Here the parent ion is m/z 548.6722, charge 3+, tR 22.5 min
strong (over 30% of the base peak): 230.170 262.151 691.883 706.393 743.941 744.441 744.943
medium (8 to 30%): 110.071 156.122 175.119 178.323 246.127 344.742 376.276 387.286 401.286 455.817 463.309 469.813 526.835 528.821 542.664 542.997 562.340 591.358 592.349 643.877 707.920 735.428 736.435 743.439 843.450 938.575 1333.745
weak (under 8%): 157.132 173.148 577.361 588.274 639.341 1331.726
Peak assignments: 110.071 imm H | 230.170 cleaved tag | 344.742 b2^2 | 376.276 y1 | 401.286 b3^2 | 463.309 y2 | 469.813 b4^2 | 526.835 b5^2 | 542.664 precursor-H2O^3 | 542.997 precursor-NH3^3 | 591.358 b6^2 | 592.349 y3 | 706.393 y4 | 843.450 y5
Proposed sequence: (tmt)-TK(tmt)LHNESK(tmt) (almost certain)
Modifications: a TMT 6/10/11-plex tag on the N-terminus, a TMT 6/10/11-plex tag on K2 and a TMT 6/10/11-plex tag on K8
Elemental formula: C64[13C]12H129N16[15N]3O20
Mass error: -1.7 ppm
Matched intensity: 34%
Backbone bonds with an ion: 6 of 7
Protein: Death-inducer obliterator 1 (DIDO1, Q9BTC0)
Position in protein: 783-790
Observed mass: 1642.995 Da
Residues whose order the peaks leave open: T1-K2

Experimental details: The sample was taken from Homo sapiens. Recorded for this sample: material: cultured cells. Digest: trypsin. Instrument: Orbitrap Fusion Lumos, HCD.